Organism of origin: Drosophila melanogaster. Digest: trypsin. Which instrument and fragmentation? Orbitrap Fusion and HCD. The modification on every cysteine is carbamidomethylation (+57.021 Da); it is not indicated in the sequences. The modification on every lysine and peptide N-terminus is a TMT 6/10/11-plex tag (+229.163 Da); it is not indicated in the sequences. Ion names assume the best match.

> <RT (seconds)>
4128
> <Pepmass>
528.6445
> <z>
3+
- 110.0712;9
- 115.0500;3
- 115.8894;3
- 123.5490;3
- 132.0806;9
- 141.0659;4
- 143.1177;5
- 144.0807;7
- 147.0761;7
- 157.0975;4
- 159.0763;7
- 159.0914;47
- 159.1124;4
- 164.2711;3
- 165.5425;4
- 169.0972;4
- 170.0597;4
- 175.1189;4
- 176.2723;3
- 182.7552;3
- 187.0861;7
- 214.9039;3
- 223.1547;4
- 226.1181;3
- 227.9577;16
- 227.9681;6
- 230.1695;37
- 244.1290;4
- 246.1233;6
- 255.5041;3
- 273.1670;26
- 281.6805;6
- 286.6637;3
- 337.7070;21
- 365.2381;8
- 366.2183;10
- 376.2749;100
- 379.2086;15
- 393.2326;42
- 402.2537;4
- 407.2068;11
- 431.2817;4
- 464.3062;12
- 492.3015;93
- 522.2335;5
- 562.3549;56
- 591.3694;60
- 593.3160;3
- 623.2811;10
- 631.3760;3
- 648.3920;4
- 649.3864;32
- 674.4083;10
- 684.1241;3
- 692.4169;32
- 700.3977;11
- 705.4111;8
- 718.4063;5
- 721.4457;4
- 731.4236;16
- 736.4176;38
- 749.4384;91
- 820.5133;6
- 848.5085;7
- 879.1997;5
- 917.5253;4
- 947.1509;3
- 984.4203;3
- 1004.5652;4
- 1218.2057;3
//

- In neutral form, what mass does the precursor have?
  Neutral mass: 1582.912 Da; formula: (m/z − 1.00728) × 3.

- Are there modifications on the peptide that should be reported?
  No reportable modification.

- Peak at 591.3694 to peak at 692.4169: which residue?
  Peak-to-peak difference 101.0475; matches threonine (T), residue mass 101.0477.

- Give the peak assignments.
  y1 at 376.27, y2 at 562.35, y2^2 at 281.68, y3 at 649.39, y4 at 736.42, b1 at 393.23, b2 at 492.30, b3 at 591.37, b4 at 692.42, b5 at 749.44, b6 at 848.51, y2-NH3^2 at 273.17, y3-H2O at 631.38, y4-H2O at 718.41, b4-H2O at 674.41, b5-H2O at 731.42, b7-H2O at 917.53, b8-H2O at 1004.57, a1 at 365.24, a2 at 464.31, a5 at 721.45, a6 at 820.51, internal-TG-H2O at 141.07, internal-GV at 157.10, internal-TG at 159.08, internal-GVS-H2O at 226.12, internal-GVS at 244.13, immonium W at 159.09, whole tag at 230.17

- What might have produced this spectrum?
  YVVTGVSSWK
ID confidence: very high
Lower-ranked matches: n/a

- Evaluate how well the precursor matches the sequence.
  The calculated value is m/z 528.6448, and the resulting error is -0.5 ppm.

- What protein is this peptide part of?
  Eukaryotic translation initiation factor 3 subunit B (eIF3b, Q0E940), residues 546 to 555.

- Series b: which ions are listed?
  b1, b2, b3, b4, b5 and b6.